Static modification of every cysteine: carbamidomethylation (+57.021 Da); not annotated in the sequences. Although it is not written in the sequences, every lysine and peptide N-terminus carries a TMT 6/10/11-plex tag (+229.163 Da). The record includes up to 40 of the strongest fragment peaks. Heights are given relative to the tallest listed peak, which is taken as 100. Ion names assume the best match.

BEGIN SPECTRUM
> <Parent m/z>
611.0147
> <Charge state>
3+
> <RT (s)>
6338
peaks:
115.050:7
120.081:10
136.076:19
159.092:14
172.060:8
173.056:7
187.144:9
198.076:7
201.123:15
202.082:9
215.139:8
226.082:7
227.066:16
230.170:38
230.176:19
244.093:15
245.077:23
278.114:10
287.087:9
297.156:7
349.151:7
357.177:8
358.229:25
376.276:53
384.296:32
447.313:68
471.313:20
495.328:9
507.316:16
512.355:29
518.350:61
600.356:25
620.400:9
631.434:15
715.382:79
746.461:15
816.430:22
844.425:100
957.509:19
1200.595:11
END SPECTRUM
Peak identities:
y1: 376.28
y2: 447.31
y3: 518.35
y4: 631.43
y5: 746.46
b1: 358.23
b2: 471.31
b3: 600.36
b4: 715.38
b5: 844.43
b6: 957.51
b8: 1200.60
a5: 816.43
internal ED-H2O: 227.07
internal QD: 244.09
internal ED: 245.08
internal LQD: 357.18
tag ion: 230.17
Top candidate: QLEDELQDLAAK [confident, 99%]
Molecular formula: C74[13C]8H137N17[15N]2O27
Calculated mass: 1830.0140 Da
Error: +4.5 ppm
Matched intensity: 70%
Bonds covered: 11 of 11
Protein: Serine/threonine-protein kinase MRCK beta (CDC42BPB, Q9Y5S2)
Location: 796-807
Protein's organism: Homo sapiens
Observed mass: 1830.022 Da
Order taken from the database: none

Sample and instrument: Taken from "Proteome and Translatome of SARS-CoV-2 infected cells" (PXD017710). The sample originates from Homo sapiens. Conditions of this sample: run type: fraction series; material: cells; fraction: 2. The proteins underwent trypsin digestion. Fragmentation: HCD; instrument: Q Exactive HF.